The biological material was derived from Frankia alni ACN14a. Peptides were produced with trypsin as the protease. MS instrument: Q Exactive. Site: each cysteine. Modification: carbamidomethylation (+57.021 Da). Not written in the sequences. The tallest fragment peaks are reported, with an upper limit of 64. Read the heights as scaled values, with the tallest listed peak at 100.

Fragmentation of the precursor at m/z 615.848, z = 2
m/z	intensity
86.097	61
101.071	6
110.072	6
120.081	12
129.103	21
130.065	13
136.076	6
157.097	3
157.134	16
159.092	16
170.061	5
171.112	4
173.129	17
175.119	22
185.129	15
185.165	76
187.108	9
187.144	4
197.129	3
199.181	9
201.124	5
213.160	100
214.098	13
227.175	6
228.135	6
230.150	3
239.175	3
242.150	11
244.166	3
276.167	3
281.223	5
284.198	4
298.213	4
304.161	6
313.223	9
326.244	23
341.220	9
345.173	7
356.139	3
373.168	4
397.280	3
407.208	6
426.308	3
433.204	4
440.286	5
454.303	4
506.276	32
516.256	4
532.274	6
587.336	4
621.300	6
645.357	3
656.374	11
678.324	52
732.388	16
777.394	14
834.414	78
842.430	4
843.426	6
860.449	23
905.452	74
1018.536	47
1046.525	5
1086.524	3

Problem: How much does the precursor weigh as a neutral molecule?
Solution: 1229.681 Da, the result of (m/z minus 1.00728) times 2.

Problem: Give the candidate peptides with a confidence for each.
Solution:
* VLLAGVGDVMTR | almost certain, 99%

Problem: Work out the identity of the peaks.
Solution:
ion	m/z
imm. L/I	86.097
int GV-CO	129.103
int GV	157.097
int LA-CO	157.134
y1	175.119
int LA	185.129
a2	185.165
int LL-CO	199.181
b2	213.160
int LL	227.175
int AGV	228.135
int LAG	242.150
y2	276.167
int LLA	298.213
b3	326.244
int LAGV	341.220
b4	397.280
y3	407.208
a5	426.308
b5	454.303
y4	506.276
y5	621.300
y6	678.324
y7	777.394
y8	834.414
y9	905.452
y10	1018.536

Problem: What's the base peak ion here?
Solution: Identity of m/z 213.160: b2 - the first 2 residues (VL), charge 1+.

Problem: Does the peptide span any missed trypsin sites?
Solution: No.